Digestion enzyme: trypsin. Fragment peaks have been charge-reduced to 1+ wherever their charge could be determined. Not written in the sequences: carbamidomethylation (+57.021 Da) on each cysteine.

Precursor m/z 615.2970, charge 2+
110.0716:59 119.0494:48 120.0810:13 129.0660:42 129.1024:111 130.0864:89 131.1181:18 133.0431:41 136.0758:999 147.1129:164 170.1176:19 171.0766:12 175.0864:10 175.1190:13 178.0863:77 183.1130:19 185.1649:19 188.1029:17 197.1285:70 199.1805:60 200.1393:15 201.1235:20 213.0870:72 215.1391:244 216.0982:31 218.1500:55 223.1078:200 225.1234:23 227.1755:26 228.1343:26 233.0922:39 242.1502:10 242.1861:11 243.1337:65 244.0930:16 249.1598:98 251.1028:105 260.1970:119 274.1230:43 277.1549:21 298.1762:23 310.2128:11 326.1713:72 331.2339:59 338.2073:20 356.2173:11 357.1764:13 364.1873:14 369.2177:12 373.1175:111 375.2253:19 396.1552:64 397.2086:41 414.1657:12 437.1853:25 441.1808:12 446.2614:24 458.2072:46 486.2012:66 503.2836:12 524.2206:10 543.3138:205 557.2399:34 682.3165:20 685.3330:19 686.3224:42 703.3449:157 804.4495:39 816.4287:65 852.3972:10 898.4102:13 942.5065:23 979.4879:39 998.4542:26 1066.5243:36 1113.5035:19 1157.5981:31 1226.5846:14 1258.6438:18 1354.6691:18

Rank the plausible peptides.
YSYICPDIAK
Match confidence: high
Alternatives: n/a

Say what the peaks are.
| m/z | ion |
|---|---|
| 147.1129 | y1 |
| 218.1500 | y2 |
| 331.2339 | y3 |
| 446.2614 | y4 |
| 543.3138 | y5 |
| 703.3449 | y6 |
| 816.4287 | y7 |
| 979.4879 | y8 |
| 1066.5243 | y9 |
| 251.1028 | b2 |
| 414.1657 | b3 |
| 129.1024 | y1-18 |
| 130.0864 | y1-17 |
| 200.1393 | y2-18 |
| 201.1235 | y2-17 |
| 685.3330 | y6-18 |
| 686.3224 | y6-17 |
| 233.0922 | b2-18 |
| 396.1552 | b3-18 |
| 223.1078 | a2 |
| 213.0870 | internal PD |
| 249.1598 | internal YI-28 |
| 274.1230 | internal IC |
| 277.1549 | internal YI |
| 326.1713 | internal PDI |
| 364.1873 | internal SYI |
| 373.1175 | internal CPD |
| 397.2086 | internal PDIA |
| 437.1853 | internal YIC |
| 486.2012 | internal ICPD |
| 524.2206 | internal SYIC |
| 133.0431 | Imm-C(cam) |
| 136.0758 | Imm-Y |

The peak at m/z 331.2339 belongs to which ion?
At m/z 331.2339: y3, corresponding to the last 3 residues (IAK), charge 1+.

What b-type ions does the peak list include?
b2 and b3.